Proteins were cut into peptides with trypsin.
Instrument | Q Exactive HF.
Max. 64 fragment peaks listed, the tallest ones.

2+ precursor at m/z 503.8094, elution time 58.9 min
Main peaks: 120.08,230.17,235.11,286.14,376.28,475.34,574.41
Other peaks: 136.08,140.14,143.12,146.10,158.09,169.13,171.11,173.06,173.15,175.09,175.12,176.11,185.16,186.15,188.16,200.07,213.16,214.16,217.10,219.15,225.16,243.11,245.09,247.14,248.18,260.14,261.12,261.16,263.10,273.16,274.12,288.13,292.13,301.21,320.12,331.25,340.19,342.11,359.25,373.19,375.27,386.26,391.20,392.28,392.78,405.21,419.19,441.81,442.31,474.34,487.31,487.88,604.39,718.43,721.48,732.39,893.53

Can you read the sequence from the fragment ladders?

At charge 2+, a precursor m/z of 503.8094 gives a neutral mass of 1005.604 Da.

For the y series, read from the C-terminus and start from water plus a proton (19.018):
y1 376.28: +357.26 = K(+229.16)
y2 475.34: +99.06 = V
y3 574.41: +99.07 = V
y4 721.48: +147.07 = F
y6 893.53: +172.05 = possibly D + G (order not shown)
Subtract the last y ion from the whole peptide (MH+): 113.08 = L/I

The b ions, taken from the N-terminus, build up from a proton (1.007):
b2 171.11: +170.10 = possibly A + V, or G + L/I (order not shown)
b3 286.14: +115.03 = D

Given the precursor mass, the b ion at 171.11 and the y ion at 893.53 break bonds that are 57.02 apart: G

We match the spectrum to IGDFVVK[TMT6plex], calculated mass 1005.606 Da. Note that the steps do not separate L from I.

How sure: almost certain, 99%
Labelled peaks: 376.28 [y1] | 475.34 [y2] | 574.41 [y3] | 721.48 [y4] | 893.53 [y6] | 171.11 [b2] | 286.14 [b3] | 359.25 [y1-NH3] | 143.12 [a2] | 173.06 [internal GD] | 219.15 [internal FV-CO] | 235.11 [internal DF-CO] | 247.14 [internal FV] | 263.10 [internal DF] | 320.12 [internal GDF] | 419.19 [internal GDFV] | 120.08 [imm(F)] | 230.17 [intact tag]